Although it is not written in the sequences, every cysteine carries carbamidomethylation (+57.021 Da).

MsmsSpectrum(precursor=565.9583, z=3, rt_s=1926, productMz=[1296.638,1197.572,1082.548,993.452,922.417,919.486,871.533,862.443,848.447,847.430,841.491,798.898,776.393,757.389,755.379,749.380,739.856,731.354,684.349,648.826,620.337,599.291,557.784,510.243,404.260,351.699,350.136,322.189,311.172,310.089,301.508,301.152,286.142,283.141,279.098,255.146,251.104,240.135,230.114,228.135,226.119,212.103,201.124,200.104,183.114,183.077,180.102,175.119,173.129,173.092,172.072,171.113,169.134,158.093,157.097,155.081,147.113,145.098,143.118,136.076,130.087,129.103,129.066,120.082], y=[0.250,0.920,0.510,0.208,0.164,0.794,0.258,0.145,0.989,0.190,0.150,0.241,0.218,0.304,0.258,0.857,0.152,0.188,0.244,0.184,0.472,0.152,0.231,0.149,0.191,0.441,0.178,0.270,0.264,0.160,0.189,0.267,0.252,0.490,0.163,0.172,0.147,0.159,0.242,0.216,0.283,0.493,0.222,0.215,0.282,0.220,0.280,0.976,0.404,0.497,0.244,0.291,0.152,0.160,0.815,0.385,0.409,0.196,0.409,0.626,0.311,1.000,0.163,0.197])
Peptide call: VGATAVDYAVESERTK, 0.99
Elemental formula: C72H118N20O27
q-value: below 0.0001
Neutral mass: 1694.853 Da
Fragment annotation:
147.113: y1
404.260: y3
620.337: y5
749.380: y6
848.447: y7
919.486: y8
1082.548: y9
1197.572: y10
599.291: y10^2+
1296.638: y11
648.826: y11^2+
684.349: y12^2+
798.898: y15^2+
157.097: b2
228.135: b3
130.087: y1-NH3
311.172: b4-H2O
129.103: a2
129.066: GA internal
143.118: AV-CO internal
145.098: AT-CO internal
155.081: AT-H2O internal
171.113: AV internal
173.092: AT internal
212.103: GAT-H2O internal
230.114: GAT internal
251.104: DY-CO internal
279.098: DY internal
286.142: AVD internal
301.152: GATA internal
350.136: DYA internal
136.076: immonium Y

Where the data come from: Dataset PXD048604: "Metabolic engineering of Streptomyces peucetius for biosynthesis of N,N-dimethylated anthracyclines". The sample under study is from Streptomyces peucetius subsp. caesius. Proteolysis was carried out with trypsin. MS instrument: Q Exactive HF | fragmentation: HCD.